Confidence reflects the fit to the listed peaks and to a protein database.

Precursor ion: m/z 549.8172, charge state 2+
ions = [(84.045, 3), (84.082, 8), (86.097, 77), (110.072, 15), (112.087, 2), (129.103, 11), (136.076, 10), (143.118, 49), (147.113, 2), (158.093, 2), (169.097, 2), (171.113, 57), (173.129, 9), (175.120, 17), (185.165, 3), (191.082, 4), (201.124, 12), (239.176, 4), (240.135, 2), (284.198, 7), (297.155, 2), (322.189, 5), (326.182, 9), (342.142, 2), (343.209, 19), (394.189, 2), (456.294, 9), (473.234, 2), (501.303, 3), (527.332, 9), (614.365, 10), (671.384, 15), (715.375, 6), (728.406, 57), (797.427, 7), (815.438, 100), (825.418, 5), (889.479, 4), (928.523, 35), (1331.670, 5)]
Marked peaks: y1+ +R (175.12) | y3+ +PA (343.21) | y4+ +L (456.29) | y5+ +A (527.33) | y6+ +S (614.37) | y7+ +G (671.38) | y8+ +G (728.41) | y9+ +S (815.44) | y10+ +L (928.52) | b2+ +AV (171.11) | b3+ +L (284.20) | y1-NH3+ (158.09) | y3-NH3+ (326.18) | y9-H2O+ (797.43) | a2+ (143.12) | PA internal (169.10) | LS-CO internal (173.13) | LS internal (201.12) | L/I immonium (86.10) | R-NH3 immonium (112.09)
Suggested sequence: AVLSGGSALPAR (0.99)
Error: +0.5 ppm
Share of listed intensity explained: 84%
Backbone bonds with an ion: 9 of 11
From protein: Long-chain-fatty-acid--CoA ligase (lcfB1, A0ABY3YSN3)
Taxon: Streptomyces rimosus

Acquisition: The origin of the sample is Streptomyces rimosus subsp. rimosus. Conditions of this sample: material: cells. Proteolysis: trypsin. Which instrument? Q Exactive HF. The peak lists were processed by MaxQuant, which moves fragments of known charge to their 1+ m/z.